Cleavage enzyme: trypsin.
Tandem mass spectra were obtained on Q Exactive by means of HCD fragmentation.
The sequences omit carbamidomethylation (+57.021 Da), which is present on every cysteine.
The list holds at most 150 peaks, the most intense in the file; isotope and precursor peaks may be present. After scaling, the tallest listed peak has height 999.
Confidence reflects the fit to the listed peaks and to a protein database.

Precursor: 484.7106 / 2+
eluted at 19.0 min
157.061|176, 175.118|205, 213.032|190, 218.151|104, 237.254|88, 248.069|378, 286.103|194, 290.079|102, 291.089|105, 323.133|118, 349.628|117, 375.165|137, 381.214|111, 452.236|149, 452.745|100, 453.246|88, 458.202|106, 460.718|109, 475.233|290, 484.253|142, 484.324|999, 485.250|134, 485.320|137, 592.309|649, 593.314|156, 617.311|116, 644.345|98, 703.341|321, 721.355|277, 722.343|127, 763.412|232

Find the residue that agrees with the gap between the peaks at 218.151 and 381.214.
Here the gap is 163.063, a match for tyrosine (Y) with its residue mass of 163.063.

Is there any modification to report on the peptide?
No, none.

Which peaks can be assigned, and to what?
218.151 (y2 +AK), 381.214 (y3 +Y), 592.309 (y5 +PN), 721.355 (y6 +E), 248.069 (b2 +SC), 703.341 (y6-H2O), 290.079 (int CE), 375.165 (int PNY), 593.314 (y5 13C)

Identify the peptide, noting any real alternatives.
SCEPNYAK (98%)

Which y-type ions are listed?
y2, y3, y5 and y6.

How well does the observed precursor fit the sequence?
The theoretical m/z is 484.7107, which gives an error of -0.3 ppm.

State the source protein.
Transcriptional regulator (TetR/AcrR family) (acrR3, O66635), residues 108 to 115.

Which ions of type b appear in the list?
b2.